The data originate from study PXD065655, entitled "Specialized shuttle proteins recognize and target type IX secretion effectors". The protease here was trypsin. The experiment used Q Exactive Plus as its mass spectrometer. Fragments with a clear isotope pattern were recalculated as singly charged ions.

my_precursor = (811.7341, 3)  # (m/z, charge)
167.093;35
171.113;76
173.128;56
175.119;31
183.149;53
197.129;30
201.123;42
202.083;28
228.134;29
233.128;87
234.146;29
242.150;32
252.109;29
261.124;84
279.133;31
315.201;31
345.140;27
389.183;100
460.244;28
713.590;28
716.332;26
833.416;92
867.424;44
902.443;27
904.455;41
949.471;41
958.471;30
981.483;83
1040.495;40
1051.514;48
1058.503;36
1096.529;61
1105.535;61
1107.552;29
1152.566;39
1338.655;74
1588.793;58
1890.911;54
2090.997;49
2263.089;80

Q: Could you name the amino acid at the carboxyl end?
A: The residue is arginine (R).

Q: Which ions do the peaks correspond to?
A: 175.119 (y1 +R), 833.416 (y7), 904.455 (y8 +A), 1051.514 (y9 +F), 1152.566 (y10 +T), 1338.655 (y11 +W), 1588.793 (y13 +IH), 902.443 (y16++ +ASG), 1890.911 (y17 +S), 981.483 (y18++ +A), 2090.997 (y19 +E), 1096.529 (y20++ +T), 2263.089 (y21 +A), 171.113 (b2 +VA), 242.150 (b3 +A), 958.471 (b11), 173.128 (int IS-CO), 201.123 (int IS)

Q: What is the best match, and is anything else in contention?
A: VAATEASASGIHWTFAPM(ox)VDISR
Match probability: 98%

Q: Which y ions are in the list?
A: y1, y7, y8, y9, y10, y11, y13, y16, y17, y18, y19, y20 and y21.